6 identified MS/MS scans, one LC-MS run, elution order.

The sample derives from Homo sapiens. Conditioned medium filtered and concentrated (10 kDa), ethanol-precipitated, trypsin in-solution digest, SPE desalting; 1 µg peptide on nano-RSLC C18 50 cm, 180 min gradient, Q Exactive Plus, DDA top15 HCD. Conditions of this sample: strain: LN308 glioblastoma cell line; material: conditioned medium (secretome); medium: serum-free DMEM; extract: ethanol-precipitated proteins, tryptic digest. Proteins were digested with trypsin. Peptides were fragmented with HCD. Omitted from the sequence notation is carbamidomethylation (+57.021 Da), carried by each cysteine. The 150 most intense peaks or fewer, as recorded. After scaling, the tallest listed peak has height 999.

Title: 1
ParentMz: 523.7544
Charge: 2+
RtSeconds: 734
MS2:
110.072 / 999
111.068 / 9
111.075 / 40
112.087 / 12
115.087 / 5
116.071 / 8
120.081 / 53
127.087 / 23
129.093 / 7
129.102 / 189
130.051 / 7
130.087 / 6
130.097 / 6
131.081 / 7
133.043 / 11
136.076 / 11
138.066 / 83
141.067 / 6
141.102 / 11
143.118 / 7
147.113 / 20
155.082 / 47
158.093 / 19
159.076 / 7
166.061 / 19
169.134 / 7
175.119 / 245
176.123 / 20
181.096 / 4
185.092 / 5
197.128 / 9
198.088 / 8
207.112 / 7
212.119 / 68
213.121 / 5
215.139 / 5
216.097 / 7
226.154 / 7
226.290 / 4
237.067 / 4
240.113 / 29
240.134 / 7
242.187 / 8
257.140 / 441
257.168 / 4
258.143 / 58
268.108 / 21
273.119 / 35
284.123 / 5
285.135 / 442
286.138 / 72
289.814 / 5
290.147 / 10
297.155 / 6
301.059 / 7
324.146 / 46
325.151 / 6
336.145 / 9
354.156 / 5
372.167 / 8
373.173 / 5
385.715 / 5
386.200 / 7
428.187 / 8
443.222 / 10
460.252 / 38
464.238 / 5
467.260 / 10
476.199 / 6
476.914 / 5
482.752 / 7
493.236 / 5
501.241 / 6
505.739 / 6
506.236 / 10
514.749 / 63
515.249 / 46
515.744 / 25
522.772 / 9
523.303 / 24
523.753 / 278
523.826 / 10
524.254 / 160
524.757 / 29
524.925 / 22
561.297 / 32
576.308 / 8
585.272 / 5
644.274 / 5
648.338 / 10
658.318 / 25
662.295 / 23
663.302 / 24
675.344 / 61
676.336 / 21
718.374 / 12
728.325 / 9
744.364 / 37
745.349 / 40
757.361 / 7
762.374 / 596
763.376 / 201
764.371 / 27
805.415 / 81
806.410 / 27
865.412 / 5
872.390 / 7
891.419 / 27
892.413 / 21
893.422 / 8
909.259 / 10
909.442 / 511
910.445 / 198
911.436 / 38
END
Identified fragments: 110.072 H immonium; 762.374 y7; 909.442 y8; 285.135 b2; 257.140 a2; 523.753 precursor²⁺; 175.119 y1; 763.376 y7+i; 910.445 y8+i; 524.254 precursor²⁺+i; 286.138 int. GLD; 514.749 precursor-H2O²⁺; 675.344 y6; 258.143 a2+i; 120.081 F immonium; 515.249 precursor-H2O²⁺+i; 745.349 y7-NH3; 111.075 H immonium+i; 460.252 y4; 744.364 y7-H2O; 273.119 y2-NH3; 561.297 y5; 524.757 precursor²⁺+2i; 658.318 y6-NH3; 176.123 y1+i; 158.093 y1-NH3; 112.087 R-NH3 immonium; 290.147 y2; 443.222 y4-NH3; 372.167 b3; 198.088 int. NT-H2O; 428.187 b8-NH3²⁺; 159.076 int. TG; 757.361 b7; 131.081 int. TG-CO; 386.200 y3-NH3; 216.097 int. NT; 872.390 b8; 141.067 int. TG-H2O; 644.274 b6; 354.156 b3-H2O; 373.173 b3+i
Top hit: HFSNTGLDR (0.99)
Mods: none | Share of listed intensity explained: 79% | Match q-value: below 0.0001 | Protein's organism: Homo sapiens

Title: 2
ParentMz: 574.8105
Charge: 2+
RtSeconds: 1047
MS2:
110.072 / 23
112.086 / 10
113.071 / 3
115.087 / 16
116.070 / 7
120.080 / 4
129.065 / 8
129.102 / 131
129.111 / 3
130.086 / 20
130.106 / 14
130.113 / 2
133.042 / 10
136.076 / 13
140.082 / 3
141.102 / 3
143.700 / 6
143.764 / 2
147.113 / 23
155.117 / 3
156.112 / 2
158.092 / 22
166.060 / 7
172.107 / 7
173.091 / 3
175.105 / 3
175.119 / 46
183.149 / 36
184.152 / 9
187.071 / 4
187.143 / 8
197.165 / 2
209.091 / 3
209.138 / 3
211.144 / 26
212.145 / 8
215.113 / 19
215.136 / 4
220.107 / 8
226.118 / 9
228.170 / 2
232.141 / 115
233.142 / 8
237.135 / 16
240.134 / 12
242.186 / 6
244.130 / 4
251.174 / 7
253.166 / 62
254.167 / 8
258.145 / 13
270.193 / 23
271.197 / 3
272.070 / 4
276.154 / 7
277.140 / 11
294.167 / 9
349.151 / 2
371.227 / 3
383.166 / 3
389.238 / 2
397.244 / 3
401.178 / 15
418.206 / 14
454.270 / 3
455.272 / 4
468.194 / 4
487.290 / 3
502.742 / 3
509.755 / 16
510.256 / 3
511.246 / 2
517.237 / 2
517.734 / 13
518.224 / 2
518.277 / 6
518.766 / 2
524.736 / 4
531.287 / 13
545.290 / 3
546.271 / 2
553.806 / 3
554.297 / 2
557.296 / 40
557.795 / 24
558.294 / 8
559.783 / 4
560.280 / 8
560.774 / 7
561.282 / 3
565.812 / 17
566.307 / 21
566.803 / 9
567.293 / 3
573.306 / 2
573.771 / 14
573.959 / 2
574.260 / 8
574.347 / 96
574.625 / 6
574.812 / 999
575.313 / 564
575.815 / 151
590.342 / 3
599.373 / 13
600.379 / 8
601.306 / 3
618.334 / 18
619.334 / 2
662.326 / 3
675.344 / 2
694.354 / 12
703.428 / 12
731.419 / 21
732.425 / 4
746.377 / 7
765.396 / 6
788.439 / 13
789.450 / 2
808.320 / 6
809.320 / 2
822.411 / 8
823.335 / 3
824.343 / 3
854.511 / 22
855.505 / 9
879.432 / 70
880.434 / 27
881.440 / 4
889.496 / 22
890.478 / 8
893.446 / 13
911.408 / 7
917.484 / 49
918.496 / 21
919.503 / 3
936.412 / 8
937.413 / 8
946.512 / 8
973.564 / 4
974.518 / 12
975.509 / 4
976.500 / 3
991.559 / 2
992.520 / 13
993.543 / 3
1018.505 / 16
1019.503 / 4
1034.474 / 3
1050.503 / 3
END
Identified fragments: 574.812 precursor²⁺; 575.313 precursor²⁺+i; 575.815 precursor²⁺+2i; 232.141 y2; 879.432 y9; 253.166 b2-NH3; 917.484 b9; 175.119 y1; 880.434 y9+i; 270.193 b2; 158.092 y1-NH3; 566.307 precursor-NH3²⁺; 731.419 b7; 215.113 y2-NH3; 618.334 b6; 565.812 precursor-H2O²⁺; 509.755 y10-NH3²⁺; 1018.505 y10-NH3; 401.178 y4-NH3; 418.206 y4; 788.439 b8; 531.287 y5; 136.076 Y immonium; 703.428 a7; 974.518 b10; 694.354 y6; 112.086 R-NH3 immonium; 566.803 precursor-NH3²⁺+i; 822.411 y8; 946.512 a10; 233.142 y2+i; 254.167 b2-NH3+i; 129.065 int. GA; 765.396 y7; 518.277 y10²⁺; 455.272 b5; 1019.503 y10-NH3+i; 732.425 b7+i; 187.071 int. GE; 881.440 y9+2i; 590.342 a6; 601.306 b6-NH3; 271.197 b2+i; 510.256 y10-NH3²⁺+i; 349.151 int. GGAY; 619.334 b6+i; 789.450 b8+i
Top hit: LRGGAYIGEGR (0.99)
Mods: none | Share of listed intensity explained: 71% | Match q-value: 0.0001 | Protein's organism: Homo sapiens

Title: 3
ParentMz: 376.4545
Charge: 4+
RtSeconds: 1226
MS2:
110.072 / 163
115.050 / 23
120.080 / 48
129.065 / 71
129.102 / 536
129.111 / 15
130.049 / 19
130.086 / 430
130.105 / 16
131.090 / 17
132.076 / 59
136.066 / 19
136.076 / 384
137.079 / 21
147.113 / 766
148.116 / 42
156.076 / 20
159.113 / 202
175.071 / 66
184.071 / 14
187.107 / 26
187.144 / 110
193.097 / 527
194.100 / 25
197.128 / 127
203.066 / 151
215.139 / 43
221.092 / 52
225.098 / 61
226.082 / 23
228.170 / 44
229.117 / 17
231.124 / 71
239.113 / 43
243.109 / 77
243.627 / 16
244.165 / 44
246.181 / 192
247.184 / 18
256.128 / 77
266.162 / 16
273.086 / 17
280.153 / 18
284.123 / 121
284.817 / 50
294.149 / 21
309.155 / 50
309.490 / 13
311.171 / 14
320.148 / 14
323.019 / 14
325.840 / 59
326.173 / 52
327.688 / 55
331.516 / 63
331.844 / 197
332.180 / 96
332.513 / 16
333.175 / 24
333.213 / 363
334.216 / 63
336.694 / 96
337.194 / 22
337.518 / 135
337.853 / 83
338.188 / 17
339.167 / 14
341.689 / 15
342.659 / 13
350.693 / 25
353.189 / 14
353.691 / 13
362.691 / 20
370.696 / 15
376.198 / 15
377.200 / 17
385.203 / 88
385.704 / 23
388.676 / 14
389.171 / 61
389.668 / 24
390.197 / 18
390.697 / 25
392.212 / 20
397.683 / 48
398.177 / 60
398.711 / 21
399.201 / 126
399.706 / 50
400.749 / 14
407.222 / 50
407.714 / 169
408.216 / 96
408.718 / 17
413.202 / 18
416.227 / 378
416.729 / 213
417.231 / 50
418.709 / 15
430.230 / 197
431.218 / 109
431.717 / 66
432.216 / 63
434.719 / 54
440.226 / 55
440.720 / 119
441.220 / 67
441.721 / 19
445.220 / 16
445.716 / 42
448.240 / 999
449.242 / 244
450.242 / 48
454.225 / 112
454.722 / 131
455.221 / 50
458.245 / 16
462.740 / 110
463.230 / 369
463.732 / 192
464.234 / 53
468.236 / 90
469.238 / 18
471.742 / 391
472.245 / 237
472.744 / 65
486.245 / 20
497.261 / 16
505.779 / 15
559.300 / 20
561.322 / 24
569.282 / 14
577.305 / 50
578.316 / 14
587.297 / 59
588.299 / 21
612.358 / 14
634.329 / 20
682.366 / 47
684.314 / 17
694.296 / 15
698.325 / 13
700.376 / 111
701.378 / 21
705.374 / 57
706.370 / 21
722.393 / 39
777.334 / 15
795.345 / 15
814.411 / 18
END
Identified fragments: 448.240 y4; 147.113 y1; 129.102 y1-H2O; 193.097 a2; 130.086 y1-NH3; 471.742 b8²⁺; 136.076 Y immonium; 463.230 b8-NH3²⁺; 333.213 y3; 449.242 y4+i; 472.245 b8²⁺+i; 159.113 int. SV-CO; 430.230 y4-H2O; 246.181 y2; 463.732 b8-NH3²⁺+i; 407.714 b7²⁺; 110.072 H immonium; 203.066 int. DS; 197.128 int. TL-H2O; 399.201 b7-NH3²⁺; 700.376 b6; 187.144 int. TL-CO; 462.740 b8-H2O²⁺; 431.218 y4-NH3; 408.216 b7²⁺+i; 468.236 b4-H2O; 243.109 int. NQ; 175.071 int. DS-CO; 472.744 b8²⁺+2i; 334.216 y3+i; 587.297 b5; 464.234 b8-NH3²⁺+2i; 221.092 b2; 399.706 b7-NH3²⁺+i; 450.242 y4+2i; 682.366 b6-H2O; 228.170 y2-H2O; 215.139 int. TL; 239.113 int. HT; 148.116 y1+i; 187.107 int. SV; 350.693 b6²⁺; 194.100 a2+i; 561.322 y5; 294.149 b5²⁺; 137.079 Y immonium+i; 588.299 b5+i; 701.378 b6+i; 398.711 b7-H2O²⁺; 486.245 b4; 559.300 a5; 469.238 b4-H2O+i; 247.184 y2+i; 229.117 int. ID; 131.090 y1-NH3+i; 408.718 b7²⁺+2i; 266.162 int. KH; 243.627 b4²⁺; 341.689 b6-H2O²⁺; 569.282 b5-H2O
Top hit: GYKHTLNQIDSVK (0.99)
Mods: none | Share of listed intensity explained: 67% | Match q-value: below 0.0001 | Protein's organism: Bos taurus

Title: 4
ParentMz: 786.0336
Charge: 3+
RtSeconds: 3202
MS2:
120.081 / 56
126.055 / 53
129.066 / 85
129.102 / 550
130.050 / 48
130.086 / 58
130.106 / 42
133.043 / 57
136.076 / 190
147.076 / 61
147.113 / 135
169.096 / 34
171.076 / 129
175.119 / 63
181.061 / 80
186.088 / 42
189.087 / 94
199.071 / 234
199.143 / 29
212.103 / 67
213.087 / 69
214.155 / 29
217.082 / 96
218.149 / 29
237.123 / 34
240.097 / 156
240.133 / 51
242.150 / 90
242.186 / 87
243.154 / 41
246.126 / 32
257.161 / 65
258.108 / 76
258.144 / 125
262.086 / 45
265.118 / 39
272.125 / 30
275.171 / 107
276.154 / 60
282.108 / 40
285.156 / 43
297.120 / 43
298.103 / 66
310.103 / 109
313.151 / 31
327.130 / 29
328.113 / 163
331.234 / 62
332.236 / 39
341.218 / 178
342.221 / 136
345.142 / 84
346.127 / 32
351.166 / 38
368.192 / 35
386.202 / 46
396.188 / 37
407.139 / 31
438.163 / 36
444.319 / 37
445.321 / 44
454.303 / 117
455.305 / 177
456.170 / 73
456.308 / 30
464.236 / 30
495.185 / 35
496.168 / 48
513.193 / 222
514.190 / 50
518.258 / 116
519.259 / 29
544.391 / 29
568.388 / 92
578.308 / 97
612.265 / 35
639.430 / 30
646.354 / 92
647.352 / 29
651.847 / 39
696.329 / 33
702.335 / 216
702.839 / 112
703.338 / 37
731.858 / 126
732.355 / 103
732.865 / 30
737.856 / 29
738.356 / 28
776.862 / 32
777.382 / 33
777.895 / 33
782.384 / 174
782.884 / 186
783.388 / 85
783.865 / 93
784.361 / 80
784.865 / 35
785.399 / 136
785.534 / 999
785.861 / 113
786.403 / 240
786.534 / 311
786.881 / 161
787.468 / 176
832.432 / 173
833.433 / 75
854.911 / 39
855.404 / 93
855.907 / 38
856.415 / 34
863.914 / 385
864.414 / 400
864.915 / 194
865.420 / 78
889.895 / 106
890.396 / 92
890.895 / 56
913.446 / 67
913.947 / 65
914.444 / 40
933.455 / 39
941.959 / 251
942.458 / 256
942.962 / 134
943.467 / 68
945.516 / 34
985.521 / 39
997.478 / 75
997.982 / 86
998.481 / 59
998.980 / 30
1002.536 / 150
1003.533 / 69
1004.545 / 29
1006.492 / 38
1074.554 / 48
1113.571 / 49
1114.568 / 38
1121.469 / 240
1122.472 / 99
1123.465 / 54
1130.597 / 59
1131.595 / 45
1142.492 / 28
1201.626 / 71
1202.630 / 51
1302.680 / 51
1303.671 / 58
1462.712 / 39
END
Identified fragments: 129.102 y1-H2O; 864.414 y14²⁺+i; 863.914 y14²⁺; 942.458 y16²⁺+i; 941.959 y16²⁺; 199.071 b2-H2O; 513.193 b5-H2O; 864.915 y14²⁺+2i; 136.076 Y immonium; 782.884 y13²⁺+i; 782.384 y13²⁺; 832.432 y6; 328.113 b3-H2O; 240.097 int. EQ-H2O; 1002.536 y8; 147.113 y1; 942.962 y16²⁺+2i; 731.858 y12²⁺; 258.144 y2-NH3; 518.258 y4; 275.171 y2; 732.355 y12²⁺+i; 217.082 b2; 189.087 a2; 855.404 y14-NH3²⁺; 646.354 y5; 997.982 y17-NH3²⁺+i; 783.388 y13²⁺+2i; 345.142 int. SEQ; 865.420 y14²⁺+3i; 258.108 int. EQ; 997.478 y17-NH3²⁺; 833.433 y6+i; 456.170 b4-H2O; 1201.626 y10; 1003.533 y8+i; 943.467 y16²⁺+3i; 913.446 y15²⁺; 257.161 y2-H2O; 913.947 y15²⁺+i; 1130.597 y9; 998.481 y17-NH3²⁺+2i; 130.086 y1-NH3; 133.043 C(cam) immonium; 1302.680 y11; 1202.630 y10+i; 1113.571 y9-NH3; 386.202 y3-H2O; 262.086 int. TC; 1131.595 y9+i; 285.156 int. QGV; 130.106 y1-H2O+i; 186.088 int. QG; 914.444 y15²⁺+2i; 854.911 y14-H2O²⁺; 265.118 int. YT; 651.847 y11²⁺; 933.455 y16-NH3²⁺; 1462.712 y12; 855.907 y14-NH3²⁺+i; 1114.568 y9-NH3+i; 612.265 b6-H2O; 945.516 y7; 856.415 y14-NH3²⁺+2i; 237.123 int. YT-CO; 346.127 b3; 998.980 y17-NH3²⁺+3i; 647.352 y5+i; 327.130 int. SEQ-H2O; 1004.545 y8+2i; 519.259 y4+i
Top hit: ESEQGVYTCTAQGIWKNEQK (0.99)
Mods: only the fixed ones | Share of listed intensity explained: 52% | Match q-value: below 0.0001 | Protein's organism: Homo sapiens

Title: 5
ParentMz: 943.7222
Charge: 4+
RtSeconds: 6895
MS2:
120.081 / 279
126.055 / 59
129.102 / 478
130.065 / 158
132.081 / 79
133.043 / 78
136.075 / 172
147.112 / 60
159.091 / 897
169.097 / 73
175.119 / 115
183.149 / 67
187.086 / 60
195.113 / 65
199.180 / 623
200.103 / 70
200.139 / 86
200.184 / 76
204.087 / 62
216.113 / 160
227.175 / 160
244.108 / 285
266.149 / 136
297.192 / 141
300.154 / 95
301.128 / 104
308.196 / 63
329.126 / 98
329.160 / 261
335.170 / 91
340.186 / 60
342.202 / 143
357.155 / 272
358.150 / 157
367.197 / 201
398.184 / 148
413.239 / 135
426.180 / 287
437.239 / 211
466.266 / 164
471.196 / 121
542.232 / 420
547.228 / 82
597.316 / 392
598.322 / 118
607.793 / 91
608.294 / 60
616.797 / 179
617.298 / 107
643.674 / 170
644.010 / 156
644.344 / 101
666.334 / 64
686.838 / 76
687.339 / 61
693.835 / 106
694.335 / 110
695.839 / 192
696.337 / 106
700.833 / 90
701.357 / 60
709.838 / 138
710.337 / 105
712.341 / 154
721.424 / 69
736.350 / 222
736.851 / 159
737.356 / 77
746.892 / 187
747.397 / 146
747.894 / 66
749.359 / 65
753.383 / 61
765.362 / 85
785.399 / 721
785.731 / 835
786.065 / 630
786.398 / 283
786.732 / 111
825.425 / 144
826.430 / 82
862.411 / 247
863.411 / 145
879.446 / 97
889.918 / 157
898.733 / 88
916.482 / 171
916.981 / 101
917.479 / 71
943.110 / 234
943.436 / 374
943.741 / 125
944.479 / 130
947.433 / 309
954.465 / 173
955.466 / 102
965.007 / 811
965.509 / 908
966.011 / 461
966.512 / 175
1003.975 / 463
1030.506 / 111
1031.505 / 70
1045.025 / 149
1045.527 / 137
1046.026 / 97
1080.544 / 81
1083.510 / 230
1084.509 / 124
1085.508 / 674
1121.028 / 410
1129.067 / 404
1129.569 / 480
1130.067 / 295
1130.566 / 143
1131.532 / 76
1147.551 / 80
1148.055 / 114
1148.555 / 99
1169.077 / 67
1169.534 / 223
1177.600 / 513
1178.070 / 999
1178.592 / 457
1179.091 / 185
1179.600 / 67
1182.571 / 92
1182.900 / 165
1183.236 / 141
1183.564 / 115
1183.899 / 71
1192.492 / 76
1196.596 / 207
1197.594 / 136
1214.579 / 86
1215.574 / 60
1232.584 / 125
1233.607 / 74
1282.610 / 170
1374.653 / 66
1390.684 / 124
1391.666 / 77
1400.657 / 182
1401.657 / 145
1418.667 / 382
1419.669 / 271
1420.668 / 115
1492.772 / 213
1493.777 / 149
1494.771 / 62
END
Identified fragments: 965.509 y17²⁺+i; 159.091 W immonium; 785.731 y21³⁺+i; 965.007 y17²⁺; 785.399 y21³⁺; 786.065 y21³⁺+2i; 199.180 a2; 1177.600 y21²⁺; 1129.569 y20²⁺+i; 966.011 y17²⁺+2i; 1129.067 y20²⁺; 597.316 y5; 1418.667 b12; 1130.067 y20²⁺+2i; 426.180 int. PPAC; 786.398 y21³⁺+3i; 120.081 F immonium; 1419.669 b12+i; 1083.510 y9; 1492.772 y13; 437.239 int. PPLE; 1196.596 y10; 746.892 y13²⁺; 1400.657 b12-H2O; 616.797 b11²⁺; 966.512 y17²⁺+3i; 954.465 y8; 916.482 y16²⁺; 643.674 y17³⁺; 1182.900 y31³⁺+i; 227.175 b2; 644.010 y17³⁺+i; 712.341 y6; 1045.025 y18²⁺; 1493.777 y13+i; 747.397 y13²⁺+i; 1401.657 b12-H2O+i; 825.425 y7; 342.202 b3; 1130.566 y20²⁺+3i; 1183.236 y31³⁺+2i; 297.192 int. PAK; 709.838 b12²⁺; 1045.527 y18²⁺+i; 266.149 int. PPA; 1197.594 y10+i; 413.239 b4; 1232.584 b11; 1084.509 y9+i; 598.322 y5+i; 1183.564 y31³⁺+3i; 1420.668 b12+2i; 175.119 y1; 694.335 y6-H2O; 617.298 b11²⁺+i; 710.337 b12²⁺+i; 955.466 y8+i; 916.981 y16²⁺+i; 644.344 y17³⁺+2i; 329.126 int. PAC; 879.446 b8; 1046.026 y18²⁺+2i; 300.154 int. IDA; 1182.571 y31³⁺; 607.793 b11-H2O²⁺; 700.833 b12-H2O²⁺; 200.139 int. AK; 1214.579 b11-H2O; 826.430 y7+i; 1080.544 y19²⁺; 133.043 C(cam) immonium; 200.184 a2+i; 1131.532 b10; 169.097 int. PA; 917.479 y16²⁺+2i; 1169.077 y21-NH3²⁺; 747.894 y13²⁺+2i; 749.359 b13-H2O²⁺; 195.113 int. PP; 308.196 int. PPL; 1494.771 y13+2i; 608.294 b11-H2O²⁺+i; 1215.574 b11-H2O+i; 340.186 int. PLE
Top hit: LIDALESHHDTWPPACPPLEPAKLEEIDGFFAR (0.90)
Mods: only the fixed ones | Share of listed intensity explained: 60% | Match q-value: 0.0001 | Protein's organism: Homo sapiens

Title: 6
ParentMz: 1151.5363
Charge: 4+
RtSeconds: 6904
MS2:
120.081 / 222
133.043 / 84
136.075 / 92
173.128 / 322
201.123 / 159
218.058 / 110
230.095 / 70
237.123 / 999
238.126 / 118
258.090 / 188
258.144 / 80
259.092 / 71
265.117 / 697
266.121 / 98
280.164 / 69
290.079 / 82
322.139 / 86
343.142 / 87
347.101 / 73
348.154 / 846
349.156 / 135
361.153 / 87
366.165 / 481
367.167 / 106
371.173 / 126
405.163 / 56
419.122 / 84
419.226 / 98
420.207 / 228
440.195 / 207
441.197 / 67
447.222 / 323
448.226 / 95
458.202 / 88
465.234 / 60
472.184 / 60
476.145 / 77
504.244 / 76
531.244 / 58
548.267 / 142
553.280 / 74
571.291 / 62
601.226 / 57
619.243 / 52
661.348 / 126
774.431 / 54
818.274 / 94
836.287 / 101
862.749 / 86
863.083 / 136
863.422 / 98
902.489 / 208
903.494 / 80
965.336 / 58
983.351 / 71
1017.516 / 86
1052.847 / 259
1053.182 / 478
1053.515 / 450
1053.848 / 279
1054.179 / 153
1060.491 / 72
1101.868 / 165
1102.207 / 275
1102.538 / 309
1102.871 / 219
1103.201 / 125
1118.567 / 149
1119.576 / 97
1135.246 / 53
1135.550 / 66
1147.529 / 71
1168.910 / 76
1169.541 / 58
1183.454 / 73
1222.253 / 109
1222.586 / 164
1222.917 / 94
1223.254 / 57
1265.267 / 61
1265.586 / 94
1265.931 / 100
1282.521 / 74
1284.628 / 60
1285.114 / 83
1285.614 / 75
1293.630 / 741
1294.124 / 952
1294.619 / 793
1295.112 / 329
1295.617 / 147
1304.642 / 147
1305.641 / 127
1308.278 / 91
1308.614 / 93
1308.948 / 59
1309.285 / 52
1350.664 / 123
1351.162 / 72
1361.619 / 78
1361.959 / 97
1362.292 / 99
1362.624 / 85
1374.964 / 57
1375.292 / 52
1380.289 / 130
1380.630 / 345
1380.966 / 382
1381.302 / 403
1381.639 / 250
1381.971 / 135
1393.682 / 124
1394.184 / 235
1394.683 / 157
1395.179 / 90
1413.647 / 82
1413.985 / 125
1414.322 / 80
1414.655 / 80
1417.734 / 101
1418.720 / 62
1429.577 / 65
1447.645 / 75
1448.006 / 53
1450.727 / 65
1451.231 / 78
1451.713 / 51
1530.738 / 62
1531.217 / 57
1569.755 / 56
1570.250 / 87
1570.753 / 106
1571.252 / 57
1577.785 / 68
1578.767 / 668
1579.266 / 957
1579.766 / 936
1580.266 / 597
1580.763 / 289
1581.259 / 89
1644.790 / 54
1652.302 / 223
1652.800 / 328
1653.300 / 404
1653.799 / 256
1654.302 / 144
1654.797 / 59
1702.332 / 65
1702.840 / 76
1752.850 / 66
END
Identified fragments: 237.123 a2; 1579.266 y27²⁺+i; 1294.124 y22²⁺+i; 1579.766 y27²⁺+2i; 348.154 b3-H2O; 1294.619 y22²⁺+2i; 1293.630 y22²⁺; 265.117 b2; 1578.767 y27²⁺; 1580.266 y27²⁺+3i; 366.165 b3; 1053.182 y27³⁺+i; 1053.515 y27³⁺+2i; 1653.300 y28²⁺+2i; 1381.302 y35³⁺+3i; 1380.966 y35³⁺+2i; 1380.630 y35³⁺+i; 1295.112 y22²⁺+3i; 1652.800 y28²⁺+i; 447.222 b4-H2O; 173.128 int. TV-CO; 1102.538 y28³⁺+2i; 1053.848 y27³⁺+3i; 1102.207 y28³⁺+i; 1052.847 y27³⁺; 1653.799 y28²⁺+3i; 1394.184 y24²⁺+i; 420.207 y4; 1652.302 y28²⁺; 120.081 F immonium; 1102.871 y28³⁺+3i; 902.489 y8; 258.090 int. PC; 1101.868 y28³⁺; 201.123 int. TV; 1394.683 y24²⁺+2i; 1118.567 y10; 1304.642 y11; 548.267 y5; 863.083 y22³⁺+i; 349.156 b3-H2O+i; 1380.289 y35³⁺; 1305.641 y11+i; 661.348 y6; 371.173 int. PCL; 1393.682 y24²⁺; 238.126 a2+i; 218.058 int. GC; 367.167 b3+i; 1570.753 y27-H2O²⁺+2i; 1417.734 y12; 266.121 b2+i; 863.422 y22³⁺+2i; 1119.576 y10+i; 448.226 b4-H2O+i; 136.075 Y immonium; 1395.179 y24²⁺+3i; 343.142 int. CTV-H2O; 361.153 int. CTV; 1570.250 y27-H2O²⁺+i; 862.749 y22³⁺; 1017.516 y9; 419.122 int. CEE; 133.043 C(cam) immonium; 1285.114 y22-NH3²⁺; 290.079 int. CE; 258.144 y2-H2O; 903.494 y8+i; 476.145 int. GCEE; 504.244 b5-H2O; 1285.614 y22-NH3²⁺+i; 1282.521 b11-H2O; 347.101 int. GCE; 1183.454 b10-H2O; 259.092 int. EE; 230.095 int. PC-CO; 1577.785 y13; 1429.577 b12-H2O; 571.291 int. PCLSI; 465.234 b4; 1284.628 y22-H2O²⁺; 531.244 y5-NH3; 1571.252 y27-H2O²⁺+3i; 1569.755 y27-H2O²⁺; 774.431 y7
Top hit: TYTVGCEECTVFPCLSIPCKLQSGTHCLWTDQLLQGSEK (0.99)
Mods: only the fixed ones | Share of listed intensity explained: 78% | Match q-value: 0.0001 | Protein's organism: Homo sapiens